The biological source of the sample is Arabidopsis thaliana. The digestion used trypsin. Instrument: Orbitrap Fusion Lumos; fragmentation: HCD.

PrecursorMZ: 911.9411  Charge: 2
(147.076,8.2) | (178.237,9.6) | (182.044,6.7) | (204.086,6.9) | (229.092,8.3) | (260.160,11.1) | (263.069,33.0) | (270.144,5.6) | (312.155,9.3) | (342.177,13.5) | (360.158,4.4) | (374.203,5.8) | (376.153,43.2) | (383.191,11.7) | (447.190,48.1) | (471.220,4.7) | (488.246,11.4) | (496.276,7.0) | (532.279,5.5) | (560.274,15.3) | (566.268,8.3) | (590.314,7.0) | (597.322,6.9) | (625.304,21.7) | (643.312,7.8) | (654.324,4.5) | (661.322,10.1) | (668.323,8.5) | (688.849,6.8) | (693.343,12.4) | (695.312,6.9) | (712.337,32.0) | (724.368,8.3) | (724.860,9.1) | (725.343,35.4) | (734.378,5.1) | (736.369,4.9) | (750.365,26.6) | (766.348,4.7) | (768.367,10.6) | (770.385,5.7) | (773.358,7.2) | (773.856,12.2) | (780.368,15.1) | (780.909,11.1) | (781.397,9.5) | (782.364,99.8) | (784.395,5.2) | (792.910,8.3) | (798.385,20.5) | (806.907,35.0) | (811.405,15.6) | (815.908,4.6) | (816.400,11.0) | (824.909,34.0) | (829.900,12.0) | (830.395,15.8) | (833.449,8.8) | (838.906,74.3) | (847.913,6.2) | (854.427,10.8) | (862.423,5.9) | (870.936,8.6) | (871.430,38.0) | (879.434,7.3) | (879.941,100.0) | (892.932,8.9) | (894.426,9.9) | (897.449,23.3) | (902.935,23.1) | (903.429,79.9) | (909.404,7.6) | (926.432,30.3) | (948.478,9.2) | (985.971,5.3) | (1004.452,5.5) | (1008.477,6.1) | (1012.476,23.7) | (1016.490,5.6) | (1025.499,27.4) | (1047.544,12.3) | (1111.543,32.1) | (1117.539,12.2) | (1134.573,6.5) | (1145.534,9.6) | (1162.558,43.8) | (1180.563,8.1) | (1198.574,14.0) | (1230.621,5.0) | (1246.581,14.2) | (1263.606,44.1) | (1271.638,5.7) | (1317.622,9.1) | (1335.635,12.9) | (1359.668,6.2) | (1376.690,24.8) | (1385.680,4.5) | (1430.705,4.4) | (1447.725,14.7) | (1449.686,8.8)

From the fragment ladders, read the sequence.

Precursor record: m/z 911.9411 | charge 2+ | neutral mass 1821.868 Da.

Take water plus a proton (19.018) as the start and read the y series from the C-terminus:
y1 147.076: +128.058 = Q
y2 260.160: +113.084 = L/I
y3 374.203: +114.043 = N
y4 488.246: +114.043 = N
y5 625.304: +137.058 = H
y6 712.337: +87.033 = S
y7 811.405: +99.068 = V
y8 926.432: +115.027 = D
y9 1025.499: +99.067 = V
y10 1162.558: +137.059 = H
y11 1263.606: +101.048 = T
y12 1376.690: +113.084 = L/I
y13 1447.725: +71.035 = A
How far from the last y ion to MH+? 375.15 = a stretch of undetermined residues

b ions read from the N-terminal end; the starting point is a proton (1.007):
b2 263.069: +262.062 = a gap that could be D + M(+15.99), or M + M
b3 376.153: +113.084 = L/I
b4 447.190: +71.037 = A
b5 560.274: +113.084 = L/I
b6 661.322: +101.048 = T
b7 798.385: +137.063 = H
b8 897.449: +99.064 = V
b9 1012.476: +115.027 = D
b10 1111.543: +99.067 = V
b11 1198.574: +87.031 = S
b12 1335.635: +137.061 = H
b13 1449.686: +114.051 = N
The gap from the last b ion to the whole peptide (MH+, less water) is 355.18, which corresponds to a stretch of undetermined residues

So far the sequence reads <gap 262.062>LALTHVDVSHNNLQ, with masses in place of the unread parts. L = Leu or Ile.

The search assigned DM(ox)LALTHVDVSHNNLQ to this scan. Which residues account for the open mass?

DM(ox) accounts for the 262.062 gap (calc. 262.062).
Calculated mass 1821.868 Da; observed 1821.868 Da.

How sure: 99%
Identified fragments: y1 at 147.076; int NN at 229.092; y2 at 260.160; b2 at 263.069; b3-CH4SO at 312.155; int NNL at 342.177; y3 at 374.203; b3 at 376.153; b4-CH4SO at 383.191; b4 at 447.190; y4-NH3 at 471.220; y4 at 488.246; b5-CH4SO at 496.276; a5 at 532.279; b5 at 560.274; b6-CH4SO at 597.322; y5 at 625.304; b6-H2O at 643.312; b6 at 661.322; b12²⁺ at 668.323; y12²⁺ at 688.849; y6-NH3 at 695.312; y6 at 712.337; y13²⁺ at 724.368; b13²⁺ at 725.343; b7-CH4SO at 734.378; a7 at 770.385; b14-H2O²⁺ at 773.358; b14-NH3²⁺ at 773.856; b7-H2O at 780.368; y14²⁺ at 780.909; b14²⁺ at 782.364; b7 at 798.385; y7 at 811.405; b15-H2O²⁺ at 829.900; b15-NH3²⁺ at 830.395; b8-CH4SO at 833.449; b15²⁺ at 838.906; y15²⁺ at 854.427; b8-H2O at 879.434; precursor-CH4SO²⁺ at 879.941; b8 at 897.449; precursor-H2O²⁺ at 902.935; precursor-NH3²⁺ at 903.429; y8-NH3 at 909.404; y8 at 926.432; b9-CH4SO at 948.478; y9-NH3 at 1008.477; b9 at 1012.476; y9 at 1025.499; b10-CH4SO at 1047.544; b10 at 1111.543; b11-CH4SO at 1134.573; y10-NH3 at 1145.534; y10 at 1162.558; b11-H2O at 1180.563; b11 at 1198.574; y11-NH3 at 1246.581; y11 at 1263.606; b12-CH4SO at 1271.638; b12-H2O at 1317.622; b12 at 1335.635; y12-NH3 at 1359.668; y12 at 1376.690; b13-CH4SO at 1385.680; y13-NH3 at 1430.705; y13 at 1447.725; b13 at 1449.686